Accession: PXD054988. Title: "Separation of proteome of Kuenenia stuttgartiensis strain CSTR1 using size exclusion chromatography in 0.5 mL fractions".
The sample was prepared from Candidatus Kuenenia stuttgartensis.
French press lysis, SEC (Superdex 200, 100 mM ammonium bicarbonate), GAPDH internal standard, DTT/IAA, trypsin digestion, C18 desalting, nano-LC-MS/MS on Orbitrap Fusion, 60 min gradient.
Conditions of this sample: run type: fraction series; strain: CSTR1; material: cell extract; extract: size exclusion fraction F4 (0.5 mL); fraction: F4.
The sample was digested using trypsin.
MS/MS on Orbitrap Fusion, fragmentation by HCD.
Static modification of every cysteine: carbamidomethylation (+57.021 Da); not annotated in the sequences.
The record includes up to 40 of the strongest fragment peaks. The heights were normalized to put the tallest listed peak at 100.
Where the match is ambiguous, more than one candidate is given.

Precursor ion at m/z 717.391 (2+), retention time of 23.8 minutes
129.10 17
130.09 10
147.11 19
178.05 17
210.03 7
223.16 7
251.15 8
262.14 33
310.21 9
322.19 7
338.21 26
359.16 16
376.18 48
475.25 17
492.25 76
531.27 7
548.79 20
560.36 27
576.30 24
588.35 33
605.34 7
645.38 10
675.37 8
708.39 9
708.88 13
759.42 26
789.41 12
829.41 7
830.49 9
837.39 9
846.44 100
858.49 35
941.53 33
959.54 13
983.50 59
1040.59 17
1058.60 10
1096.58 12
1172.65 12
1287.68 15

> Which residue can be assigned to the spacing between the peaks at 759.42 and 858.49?
Between the peaks lies a gap of 99.07, matching valine (V), for which the residue mass is 99.07.

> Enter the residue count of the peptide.
13 amino acid residues.

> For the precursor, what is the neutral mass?
1432.767 Da, where the mass equals 2 times (m/z − 1.00728).

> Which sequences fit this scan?
[Gln->pyro-Glu]-QLILHGNVTVNDK
Probability: 0.99
Competing matches: none

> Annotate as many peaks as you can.
147.11 (y_1); 262.14 (y_2); 376.18 (y_3); 475.25 (y_4); 576.30 (y_5); 675.37 (y_6); 789.41 (y_7); 846.44 (y_8); 983.50 (y_9); 492.25 (y_9^2); 1096.58 (y_10); 548.79 (y_10^2); 605.34 (y_11^2); 338.21 (b_3); 588.35 (b_5); 645.38 (b_6); 759.42 (b_7); 858.49 (b_8); 959.54 (b_9); 1058.60 (b_10); 1172.65 (b_11); 1287.68 (b_12); 129.10 (y_1-18); 130.09 (y_1-17); 359.16 (y_3-17); 829.41 (y_8-17); 941.53 (b_9-18); 1040.59 (b_10-18); 310.21 (a_3); 560.36 (a_5); 830.49 (a_8); 708.39 (precursor-18^2); 708.88 (precursor-17^2); 223.16 (int LH-28); 251.15 (int LH)